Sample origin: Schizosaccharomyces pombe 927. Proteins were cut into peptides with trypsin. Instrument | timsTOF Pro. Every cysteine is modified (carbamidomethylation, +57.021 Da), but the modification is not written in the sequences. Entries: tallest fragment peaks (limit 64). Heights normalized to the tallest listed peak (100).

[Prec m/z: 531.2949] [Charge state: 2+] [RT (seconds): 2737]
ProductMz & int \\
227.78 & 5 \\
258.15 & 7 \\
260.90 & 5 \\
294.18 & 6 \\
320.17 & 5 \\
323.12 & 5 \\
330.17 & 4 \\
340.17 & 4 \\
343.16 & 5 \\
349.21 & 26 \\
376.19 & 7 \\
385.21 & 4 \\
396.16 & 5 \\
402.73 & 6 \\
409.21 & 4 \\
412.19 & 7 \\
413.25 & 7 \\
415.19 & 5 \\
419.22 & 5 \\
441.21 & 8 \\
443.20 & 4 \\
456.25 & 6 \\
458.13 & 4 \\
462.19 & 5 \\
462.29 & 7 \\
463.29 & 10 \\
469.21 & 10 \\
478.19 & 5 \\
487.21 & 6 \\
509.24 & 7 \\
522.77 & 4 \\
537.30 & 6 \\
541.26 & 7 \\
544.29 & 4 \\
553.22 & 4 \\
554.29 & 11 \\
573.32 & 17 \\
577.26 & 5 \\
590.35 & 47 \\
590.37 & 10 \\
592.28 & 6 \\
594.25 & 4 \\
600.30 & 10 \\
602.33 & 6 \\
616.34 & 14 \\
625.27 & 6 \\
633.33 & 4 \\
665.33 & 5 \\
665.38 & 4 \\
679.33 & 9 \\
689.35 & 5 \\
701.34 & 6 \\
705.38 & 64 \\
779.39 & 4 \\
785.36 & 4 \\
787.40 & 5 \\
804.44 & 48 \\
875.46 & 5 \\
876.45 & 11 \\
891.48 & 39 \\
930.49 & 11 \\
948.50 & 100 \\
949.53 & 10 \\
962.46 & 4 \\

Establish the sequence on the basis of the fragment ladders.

The precursor ion (m/z 531.2949, charge 2+) has a neutral mass of 1060.575 Da.

y ions, from the C-terminus, starting at water plus a proton (19.018):
y(n) 349.21: +330.19 = a gap (residues unknown)
y(n) 462.29: +113.08 = L/I
y(n) 590.35: +128.06 = Q
y(n) 705.38: +115.03 = D
y(n) 804.44: +99.06 = V
y(n) 891.48: +87.04 = S
y(n) 948.50: +57.02 = G
Mass difference, last y ion to MH+: 113.08 = L/I

Start at 1.007 (a proton) and follow the b series from the N-terminus:
b(n) 258.15: +257.14 = a gap that may be E + K, or R + T (this step gives no order)
b(n) 600.30: +342.15 = a gap (residues unknown)

These steps get as far as LGSVDQL[330.19 Da], leaving the gaps open. L is written for L/I.

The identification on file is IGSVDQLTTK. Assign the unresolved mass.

- TTK: calculated 330.190, observed 330.19
Its calculated mass is 1060.576 Da, and the precursor gives 1060.575.

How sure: near certain, 99%
Annotation:
b3 258.15
y3 349.21
y7^2+ 402.73
internal VDQL 456.25
y4 462.29
y5-NH3 573.32
y5 590.35
b6 600.30
y6 705.38
y7 804.44
y8 891.48
y9-H2O 930.49
y9 948.50